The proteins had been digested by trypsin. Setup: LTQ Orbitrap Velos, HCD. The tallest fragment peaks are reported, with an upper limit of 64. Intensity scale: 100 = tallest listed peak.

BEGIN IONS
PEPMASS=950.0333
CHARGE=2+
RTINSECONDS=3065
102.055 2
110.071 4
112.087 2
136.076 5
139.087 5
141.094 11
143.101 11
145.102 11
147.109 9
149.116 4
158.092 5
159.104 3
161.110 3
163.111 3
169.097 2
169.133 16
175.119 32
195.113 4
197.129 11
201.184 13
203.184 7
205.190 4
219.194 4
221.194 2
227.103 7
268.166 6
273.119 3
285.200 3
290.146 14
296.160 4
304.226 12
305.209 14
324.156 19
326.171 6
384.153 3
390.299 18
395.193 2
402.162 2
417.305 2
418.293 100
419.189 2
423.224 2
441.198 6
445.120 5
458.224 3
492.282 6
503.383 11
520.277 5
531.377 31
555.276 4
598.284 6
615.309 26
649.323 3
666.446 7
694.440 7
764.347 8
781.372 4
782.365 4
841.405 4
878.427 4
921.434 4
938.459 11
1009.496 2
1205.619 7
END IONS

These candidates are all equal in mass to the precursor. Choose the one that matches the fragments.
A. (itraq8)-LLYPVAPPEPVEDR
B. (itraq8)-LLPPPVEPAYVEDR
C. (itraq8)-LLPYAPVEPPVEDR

A, which is (itraq8)-LLYPVAPPEPVEDR.

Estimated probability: 0.99
Fragment matches: 102.06 E immonium; 112.09 R-NH3 immonium; 136.08 Y immonium; 158.09 y1-NH3; 169.10 int(AP); 169.13 int(PV-CO); 175.12 y1; 195.11 int(PP); 197.13 int(PV); 227.10 int(PE); 268.17 int(PVA); 273.12 y2-NH3; 290.15 y2; 305.21 whole tag; 324.16 int(PPE); 326.17 int(EPV); 390.30 a1; 395.19 int(APPE); 402.16 y3-NH3; 418.29 b1; 419.19 y3; 423.22 int(PEPV); 441.20 int(PVED); 503.38 a2; 520.28 int(PPEPV); 531.38 b2; 598.28 y5-NH3; 615.31 y5; 649.32 int(PPEPVE); 666.45 a3; 694.44 b3; 841.41 y7; 921.43 y8-NH3; 938.46 y8; 1009.50 y9; 1205.62 y11